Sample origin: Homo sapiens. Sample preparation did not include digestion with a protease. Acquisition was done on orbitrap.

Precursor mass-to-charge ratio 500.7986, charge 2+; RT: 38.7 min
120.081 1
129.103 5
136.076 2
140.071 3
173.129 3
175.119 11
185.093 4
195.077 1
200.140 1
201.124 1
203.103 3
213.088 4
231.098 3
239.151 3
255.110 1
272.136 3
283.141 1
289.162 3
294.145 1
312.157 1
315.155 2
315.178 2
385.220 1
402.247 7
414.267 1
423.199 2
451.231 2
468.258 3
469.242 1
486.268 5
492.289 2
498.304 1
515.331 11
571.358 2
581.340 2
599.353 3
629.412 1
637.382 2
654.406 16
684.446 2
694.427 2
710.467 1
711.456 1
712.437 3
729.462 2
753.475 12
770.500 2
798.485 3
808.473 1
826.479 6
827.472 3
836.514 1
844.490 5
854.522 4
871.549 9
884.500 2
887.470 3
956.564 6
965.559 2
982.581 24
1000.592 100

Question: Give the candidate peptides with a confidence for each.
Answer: ETVRIINR
Probability correct: 99%

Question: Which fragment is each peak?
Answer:
precursor 1000.592
y5-17 654.406
y6-17 753.475
y1 175.119
y4 515.331
y7 871.549
y3 402.247
b7 826.479
b4 486.268
b2-18 213.088
y7-17 854.522
b6 712.437
y2-17 272.136
b5 599.353
a7 798.485
b4-18 468.258
a2 203.103
y2 289.162
b2 231.098
y6 770.500
a6 684.446
b5-18 581.340
precursor-17^2 492.289
b6-18 694.427
a5 571.358
b4-17 469.242
b7-18 808.473
y4-17 498.304
y3-17 385.220
b3-18 312.157

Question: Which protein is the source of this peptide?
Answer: Chromobox protein homolog 6 (CBX6, O95503), residues 155 to 162.

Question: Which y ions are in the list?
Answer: y1, y2, y3, y4, y6 and y7.

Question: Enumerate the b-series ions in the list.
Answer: b2, b4, b5, b6 and b7.

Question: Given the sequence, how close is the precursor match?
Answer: Using the theoretical m/z of 500.7985, one obtains an error of +0.1 ppm.